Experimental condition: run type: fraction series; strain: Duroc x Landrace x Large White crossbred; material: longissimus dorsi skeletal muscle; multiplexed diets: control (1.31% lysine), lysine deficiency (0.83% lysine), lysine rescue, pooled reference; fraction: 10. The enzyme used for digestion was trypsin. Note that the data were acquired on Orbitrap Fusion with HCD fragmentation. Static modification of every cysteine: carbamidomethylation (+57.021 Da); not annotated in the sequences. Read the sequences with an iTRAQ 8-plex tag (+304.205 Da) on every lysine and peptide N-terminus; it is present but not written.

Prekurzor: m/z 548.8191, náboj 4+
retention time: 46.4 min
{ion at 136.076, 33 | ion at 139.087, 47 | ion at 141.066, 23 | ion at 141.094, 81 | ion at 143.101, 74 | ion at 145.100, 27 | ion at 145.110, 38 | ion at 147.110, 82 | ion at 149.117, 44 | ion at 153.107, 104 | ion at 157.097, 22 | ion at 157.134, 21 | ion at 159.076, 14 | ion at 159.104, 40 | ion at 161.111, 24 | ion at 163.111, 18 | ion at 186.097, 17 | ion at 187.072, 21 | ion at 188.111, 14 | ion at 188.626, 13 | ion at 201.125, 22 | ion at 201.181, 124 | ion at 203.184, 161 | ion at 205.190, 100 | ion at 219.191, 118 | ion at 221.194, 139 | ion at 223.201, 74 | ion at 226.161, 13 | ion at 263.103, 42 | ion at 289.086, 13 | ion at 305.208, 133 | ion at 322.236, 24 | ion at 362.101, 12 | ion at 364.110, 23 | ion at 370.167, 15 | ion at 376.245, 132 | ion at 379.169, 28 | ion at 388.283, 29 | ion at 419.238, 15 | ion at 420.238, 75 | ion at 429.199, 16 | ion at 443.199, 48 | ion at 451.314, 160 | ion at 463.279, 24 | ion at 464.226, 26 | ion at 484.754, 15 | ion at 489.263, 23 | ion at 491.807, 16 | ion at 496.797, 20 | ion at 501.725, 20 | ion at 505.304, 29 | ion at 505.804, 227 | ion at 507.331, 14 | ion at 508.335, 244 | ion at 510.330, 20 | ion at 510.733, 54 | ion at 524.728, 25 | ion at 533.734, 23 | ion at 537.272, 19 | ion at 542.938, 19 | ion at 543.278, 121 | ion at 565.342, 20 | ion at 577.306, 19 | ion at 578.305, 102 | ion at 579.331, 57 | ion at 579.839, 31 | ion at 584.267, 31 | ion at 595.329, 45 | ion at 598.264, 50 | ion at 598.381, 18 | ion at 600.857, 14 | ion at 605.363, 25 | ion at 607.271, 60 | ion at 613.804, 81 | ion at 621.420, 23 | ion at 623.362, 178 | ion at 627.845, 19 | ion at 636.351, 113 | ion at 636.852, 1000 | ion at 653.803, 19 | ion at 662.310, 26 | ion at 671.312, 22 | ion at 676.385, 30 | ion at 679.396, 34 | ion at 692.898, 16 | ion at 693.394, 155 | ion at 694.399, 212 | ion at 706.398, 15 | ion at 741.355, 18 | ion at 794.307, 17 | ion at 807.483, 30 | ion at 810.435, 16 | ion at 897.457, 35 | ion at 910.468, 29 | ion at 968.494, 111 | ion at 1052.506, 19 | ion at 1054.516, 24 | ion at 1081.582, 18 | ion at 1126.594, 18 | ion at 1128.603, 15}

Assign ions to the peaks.
451.314 [y1 +K], 226.161 [y1²⁺], 508.335 [y2 +G], 623.362 [y3 +D], 694.399 [y4 +A], 807.483 [y5 +I], 376.245 [b1 +A], 463.279 [b2 +S], 578.305 [b3 +D], 505.804 [b4²⁺ +K], 636.852 [b6²⁺ +FD], 693.394 [b7²⁺ +I], 676.385 [y4-H2O], 496.797 [b4-H2O²⁺], 627.845 [b6-H2O²⁺], 159.076 [int. AD-CO], 187.072 [int. AD], 263.103 [int. FD], 305.208 [whole tag]

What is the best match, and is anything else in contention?
ASDKFDIIADGK 99%

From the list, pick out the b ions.
b1, b2, b3, b4, b6 and b7.

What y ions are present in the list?
y1, y2, y3, y4 and y5.